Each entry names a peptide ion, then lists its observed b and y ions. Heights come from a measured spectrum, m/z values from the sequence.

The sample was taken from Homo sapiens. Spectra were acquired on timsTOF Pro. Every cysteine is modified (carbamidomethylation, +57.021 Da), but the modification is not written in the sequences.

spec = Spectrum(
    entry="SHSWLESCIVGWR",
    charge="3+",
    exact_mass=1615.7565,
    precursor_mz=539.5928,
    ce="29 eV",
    ions=[(225.098,75,"b2"),(259.148,87,"y4^2+"),(312.130,47,"b3"),(361.198,35,"y2"),(418.220,77,"y3"),(498.210,76,"b4"),(517.288,100,"y4"),(611.294,56,"b5"),(630.372,29,"y5"),(740.336,71,"b6"),(790.403,49,"y6"),(827.368,61,"b7"),(877.435,44,"y7"),(987.399,18,"b8"),(1006.477,29,"y8")]
)

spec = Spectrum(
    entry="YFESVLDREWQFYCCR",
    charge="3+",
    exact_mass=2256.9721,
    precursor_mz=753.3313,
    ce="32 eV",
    ions=[(311.139,53,"b2"),(440.182,55,"b3"),(626.282,57,"b5"),(658.244,31,"y4"),(663.312,60,"b10^2+"),(702.800,76,"y9^2+"),(739.366,40,"b6"),(760.314,92,"y10^2+"),(805.312,64,"y5"),(816.856,69,"y11^2+"),(854.393,27,"b7"),(866.390,81,"y12^2+"),(882.407,100,"b13^2+"),(909.906,72,"y13^2+"),(933.371,44,"y6"),(962.422,31,"b14^2+"),(974.427,72,"y14^2+"),(1047.962,55,"y15^2+"),(1119.450,39,"y7"),(1139.537,7,"b9"),(1325.616,35,"b10")]
)

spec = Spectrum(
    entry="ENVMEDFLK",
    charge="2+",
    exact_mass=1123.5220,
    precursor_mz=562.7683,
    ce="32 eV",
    ions=[(244.093,22,"b2"),(260.197,25,"y2"),(407.265,44,"y3"),(522.292,28,"y4"),(651.335,100,"y5"),(782.375,76,"y6"),(865.340,53,"b7"),(881.444,22,"y7"),(995.487,27,"y8")]
)

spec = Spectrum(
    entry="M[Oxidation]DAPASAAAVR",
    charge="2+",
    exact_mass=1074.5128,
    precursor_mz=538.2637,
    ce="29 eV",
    ions=[(334.107,71,"b3"),(487.299,70,"y5"),(574.331,49,"y6"),(645.368,100,"y7"),(742.421,70,"y8"),(813.458,31,"y9"),(928.485,71,"y10")]
)

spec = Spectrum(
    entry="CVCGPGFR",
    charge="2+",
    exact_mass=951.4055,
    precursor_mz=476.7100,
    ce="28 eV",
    ions=[(379.209,59,"y3"),(420.137,53,"b3"),(476.262,72,"y4"),(477.158,58,"b4"),(533.283,100,"y5"),(693.314,74,"y6"),(792.382,6,"y7")]
)

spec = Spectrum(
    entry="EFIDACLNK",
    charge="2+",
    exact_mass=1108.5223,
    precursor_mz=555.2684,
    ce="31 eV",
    ions=[(261.156,43,"y2"),(374.240,66,"y3"),(534.270,50,"y4"),(605.308,29,"y5"),(720.334,37,"y6"),(833.419,100,"y7")]
)

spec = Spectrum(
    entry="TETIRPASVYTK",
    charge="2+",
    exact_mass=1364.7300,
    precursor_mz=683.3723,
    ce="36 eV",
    ions=[(231.098,22,"b2"),(248.160,39,"y2"),(332.145,19,"b3"),(411.224,81,"y3"),(445.229,23,"b4"),(510.292,16,"y4"),(597.324,6,"y5"),(601.330,18,"b5"),(765.414,23,"y7"),(769.420,13,"b7"),(856.452,31,"b8"),(921.515,14,"y8"),(955.521,42,"b9"),(1034.599,28,"y9"),(1118.584,100,"b10"),(1135.647,22,"y10"),(1219.632,9,"b11")]
)

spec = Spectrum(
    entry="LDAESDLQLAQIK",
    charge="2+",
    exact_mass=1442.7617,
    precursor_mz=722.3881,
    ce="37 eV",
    ions=[(300.155,87,"b3"),(429.198,100,"b4"),(459.293,53,"y4"),(572.377,32,"y5"),(631.257,41,"b6"),(700.435,69,"y6"),(813.519,73,"y7"),(928.546,21,"y8"),(1015.578,51,"y9")]
)

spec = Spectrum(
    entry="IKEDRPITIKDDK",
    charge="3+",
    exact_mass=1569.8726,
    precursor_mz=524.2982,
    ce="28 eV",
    ions=[(377.167,24,"y3"),(505.262,26,"y4"),(543.319,29,"y9^2+"),(618.346,13,"y5"),(655.377,16,"b11^2+"),(665.354,100,"y11^2+"),(712.891,19,"b12^2+"),(719.393,10,"y6"),(729.402,21,"y12^2+"),(739.410,19,"b6"),(852.494,8,"b7"),(929.530,3,"y8"),(953.541,18,"b8")]
)